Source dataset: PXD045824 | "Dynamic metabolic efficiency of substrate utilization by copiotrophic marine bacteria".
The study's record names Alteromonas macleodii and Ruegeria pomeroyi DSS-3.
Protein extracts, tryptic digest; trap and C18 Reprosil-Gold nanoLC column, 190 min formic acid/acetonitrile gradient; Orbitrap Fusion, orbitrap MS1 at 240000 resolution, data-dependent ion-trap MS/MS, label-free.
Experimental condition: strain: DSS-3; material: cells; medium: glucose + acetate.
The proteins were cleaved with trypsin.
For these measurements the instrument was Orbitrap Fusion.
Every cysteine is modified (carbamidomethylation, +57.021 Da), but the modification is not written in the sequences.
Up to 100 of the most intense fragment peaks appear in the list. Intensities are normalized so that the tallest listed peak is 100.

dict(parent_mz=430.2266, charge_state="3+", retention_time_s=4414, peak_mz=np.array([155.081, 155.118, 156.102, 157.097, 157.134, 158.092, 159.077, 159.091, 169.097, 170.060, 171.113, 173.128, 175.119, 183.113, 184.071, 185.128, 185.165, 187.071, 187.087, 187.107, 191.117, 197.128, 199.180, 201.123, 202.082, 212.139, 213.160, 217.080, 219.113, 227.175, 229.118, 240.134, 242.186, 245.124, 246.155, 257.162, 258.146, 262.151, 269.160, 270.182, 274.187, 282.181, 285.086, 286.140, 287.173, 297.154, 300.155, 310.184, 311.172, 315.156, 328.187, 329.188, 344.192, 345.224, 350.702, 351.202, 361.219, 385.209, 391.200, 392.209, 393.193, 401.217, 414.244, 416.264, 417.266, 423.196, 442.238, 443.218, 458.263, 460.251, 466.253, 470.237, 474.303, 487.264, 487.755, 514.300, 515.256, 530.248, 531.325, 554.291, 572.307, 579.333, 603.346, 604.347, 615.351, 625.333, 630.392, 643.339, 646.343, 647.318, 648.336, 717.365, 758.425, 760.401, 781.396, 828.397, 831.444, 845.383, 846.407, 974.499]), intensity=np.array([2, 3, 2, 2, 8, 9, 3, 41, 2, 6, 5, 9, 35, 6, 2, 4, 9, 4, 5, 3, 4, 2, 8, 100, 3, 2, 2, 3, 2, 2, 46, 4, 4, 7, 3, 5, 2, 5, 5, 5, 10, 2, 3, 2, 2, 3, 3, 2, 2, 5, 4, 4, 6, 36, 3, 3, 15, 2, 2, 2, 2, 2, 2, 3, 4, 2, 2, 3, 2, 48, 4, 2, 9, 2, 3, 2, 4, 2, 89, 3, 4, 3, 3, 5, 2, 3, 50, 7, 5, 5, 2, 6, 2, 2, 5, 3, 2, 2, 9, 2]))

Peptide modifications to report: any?
No, none to report.

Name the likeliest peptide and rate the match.
1. GGSLKEAWDAVR: 99%

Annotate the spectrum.
y4 460.251
imm W 159.091
y3 345.224
y1 175.119
y2 274.187
y7 846.407
y1-NH3 158.092
b7 643.339
y6 717.365
y5-NH3²⁺ 315.156
y2-NH3 257.162
internal GSL-H2O 240.134
b6 572.307
y8²⁺ 487.755
b7-H2O 625.333
b3 202.082
b4-H2O 297.154
b6-H2O 554.291
y7-H2O 828.397
internal DAV 286.140
y4-H2O 442.238
y10³⁺ 392.209
y8 974.499
internal SLKE 458.263
internal GSL 258.146
b3-H2O 184.071
Probable co-eluting peptide: DLVGIVSR (2+, m/z 429.76): b2 229.118, y2 262.151, b3 328.187, y3 361.219, b4 385.209, y4 474.303, y5 531.325, y6 630.392